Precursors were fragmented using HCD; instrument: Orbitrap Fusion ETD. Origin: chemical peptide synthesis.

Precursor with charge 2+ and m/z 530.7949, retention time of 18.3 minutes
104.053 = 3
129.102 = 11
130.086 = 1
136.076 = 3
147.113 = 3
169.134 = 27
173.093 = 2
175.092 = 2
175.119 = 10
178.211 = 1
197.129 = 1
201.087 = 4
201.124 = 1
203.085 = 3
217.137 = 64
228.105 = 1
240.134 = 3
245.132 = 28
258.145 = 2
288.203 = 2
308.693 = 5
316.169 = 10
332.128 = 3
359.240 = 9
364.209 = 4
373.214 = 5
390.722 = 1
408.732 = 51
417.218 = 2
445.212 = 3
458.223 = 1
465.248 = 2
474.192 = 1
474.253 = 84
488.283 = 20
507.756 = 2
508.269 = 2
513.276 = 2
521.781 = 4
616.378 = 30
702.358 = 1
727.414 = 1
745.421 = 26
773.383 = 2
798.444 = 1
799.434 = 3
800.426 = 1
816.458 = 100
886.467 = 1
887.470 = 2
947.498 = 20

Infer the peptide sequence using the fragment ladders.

Precursor record: m/z 530.7949 | charge 2+ | neutral mass 1059.575 Da.

Series: y; read from: C-terminus; start: water plus a proton (19.018):
y1 175.119: +156.101 = R
y2 288.203: +113.084 = L/I
y3 359.240: +71.037 = A
y4 488.283: +129.043 = E
y5 616.378: +128.095 = K
y6 745.421: +129.043 = E
y7 816.458: +71.037 = A
y8 947.498: +131.040 = M
Delta mass, final y ion to intact peptide (MH+): 113.08 = L/I

We read the b series from the N-terminus, starting from a proton (1.007):
b2 245.132: +244.125 = a gap that could be F + P, or L/I + M
b3 316.169: +71.037 = A
b4 445.212: +129.043 = E
b? 773.383: +328.171 = a gap that this step does not resolve
b? 886.467: +113.084 = L/I
Remaining mass between the last b ion and MH+ - H2O: 156.10 = R

Record: peptide IMAEKEALR, matched; mass 1059.575 Da, calculated. The ladders do not distinguish L from I.

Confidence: 99%
Explained peaks: 104.05 = immonium M | 173.09 = internal AE-CO | 175.09 = internal MA-CO | 175.12 = y1 | 201.09 = internal AE | 203.09 = internal MA | 217.14 = a2 | 240.13 = internal EK-H2O | 245.13 = b2 | 258.15 = internal EK | 288.20 = y2 | 308.69 = y5 2+ | 316.17 = b3 | 332.13 = internal MAE | 359.24 = y3 | 364.21 = y6-H2O 2+ | 373.21 = y6 2+ | 408.73 = y7 2+ | 417.22 = a4 | 445.21 = b4 | 458.22 = internal AEKE | 465.25 = y8-H2O 2+ | 474.25 = y8 2+ | 488.28 = y4 | 616.38 = y5 | 727.41 = y6-H2O | 745.42 = y6 | 773.38 = b7 | 798.44 = y7-H2O | 799.43 = y7-NH3 | 800.43 = y7-NH3 13C | 816.46 = y7 | 886.47 = b8 | 947.50 = y8